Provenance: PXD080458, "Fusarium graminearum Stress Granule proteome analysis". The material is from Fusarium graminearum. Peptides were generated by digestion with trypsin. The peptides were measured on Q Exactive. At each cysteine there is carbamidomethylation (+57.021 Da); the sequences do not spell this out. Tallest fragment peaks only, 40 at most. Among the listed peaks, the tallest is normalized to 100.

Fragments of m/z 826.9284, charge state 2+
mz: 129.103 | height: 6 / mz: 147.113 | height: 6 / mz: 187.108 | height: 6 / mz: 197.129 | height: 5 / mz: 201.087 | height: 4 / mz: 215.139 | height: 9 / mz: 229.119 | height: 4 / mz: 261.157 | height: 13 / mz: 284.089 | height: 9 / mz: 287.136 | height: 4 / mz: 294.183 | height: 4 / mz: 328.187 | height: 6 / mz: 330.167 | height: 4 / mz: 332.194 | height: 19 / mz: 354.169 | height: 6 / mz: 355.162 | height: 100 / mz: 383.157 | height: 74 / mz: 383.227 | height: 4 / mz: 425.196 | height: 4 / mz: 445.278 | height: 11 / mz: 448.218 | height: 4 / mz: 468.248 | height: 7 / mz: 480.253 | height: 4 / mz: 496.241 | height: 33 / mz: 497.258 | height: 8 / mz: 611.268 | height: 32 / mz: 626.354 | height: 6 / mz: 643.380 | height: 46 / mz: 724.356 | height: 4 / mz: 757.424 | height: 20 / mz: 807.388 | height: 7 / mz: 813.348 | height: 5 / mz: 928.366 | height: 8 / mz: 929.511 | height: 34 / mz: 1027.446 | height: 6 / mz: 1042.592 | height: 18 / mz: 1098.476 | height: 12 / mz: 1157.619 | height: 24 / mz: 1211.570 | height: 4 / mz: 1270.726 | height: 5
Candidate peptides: {"[Gln->pyro-Glu]-QGDVLDLTANPTLANK": "almost certain, 99%"}
Share of listed intensity explained: 86% | Bonds covered: 11 of 15 | Organism: Gibberella zeae | Precursor neutral mass: 1651.842 Da
Explained peaks: 129.103 y1-H2O, 147.113 y1, 197.129 internal-LT-H2O, 215.139 internal-LT, 229.119 internal-LD, 261.157 y2, 284.089 b3, 287.136 internal-TAN, 328.187 internal-DVL, 330.167 internal-DLT, 332.194 y3, 355.162 a4, 383.157 b4, 383.227 internal-PTLA, 445.278 y4, 468.248 a5, 496.241 b5, 611.268 b6, 626.354 y6-NH3, 643.380 y6, 724.356 b7, 757.424 y7, 807.388 b8-H2O, 929.511 y9, 1042.592 y10, 1157.619 y11